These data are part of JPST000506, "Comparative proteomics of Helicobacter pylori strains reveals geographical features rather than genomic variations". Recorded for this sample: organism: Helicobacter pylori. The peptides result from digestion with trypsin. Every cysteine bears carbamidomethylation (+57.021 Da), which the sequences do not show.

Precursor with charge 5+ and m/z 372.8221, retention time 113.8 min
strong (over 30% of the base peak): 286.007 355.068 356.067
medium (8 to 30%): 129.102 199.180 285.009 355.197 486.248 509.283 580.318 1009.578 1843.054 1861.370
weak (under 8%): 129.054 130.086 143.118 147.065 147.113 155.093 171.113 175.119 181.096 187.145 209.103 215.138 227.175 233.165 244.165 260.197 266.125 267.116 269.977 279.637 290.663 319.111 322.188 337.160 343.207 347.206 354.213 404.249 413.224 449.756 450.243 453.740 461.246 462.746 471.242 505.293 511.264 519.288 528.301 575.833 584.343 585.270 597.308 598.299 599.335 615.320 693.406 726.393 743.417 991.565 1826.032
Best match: KRNESKPTILLAHQPK
Posterior probability: 90%
Competing matches: nothing close
Elemental formula: C82H142N26O23 | Theoretical neutral mass: 1859.0741 Da | Error: +0.0 ppm | Matched intensity: 24% | Bonds covered: 7 of 15 | Source protein: Uncharacterized metallophosphoesterase HP_1044 (HP_1044, O25685) | Position in protein: 273-288 | Protein's organism: Helicobacter pylori
Assignments: 129.102 [y1-H2O], 130.086 [y1-NH3], 147.113 [y1], 244.165 [y2], 290.663 [y5^2], 347.206 [y6^2], 354.213 [y3-H2O], 355.197 [y3-NH3], 462.746 [b8-NH3^2], 509.283 [y4], 511.264 [b4-NH3], 519.288 [b9-NH3^2], 575.833 [b10-NH3^2], 580.318 [y5], 584.343 [b10^2], 597.308 [b5-H2O], 598.299 [b5-NH3], 615.320 [b5], 693.406 [y6], 726.393 [b6-NH3], 743.417 [b6]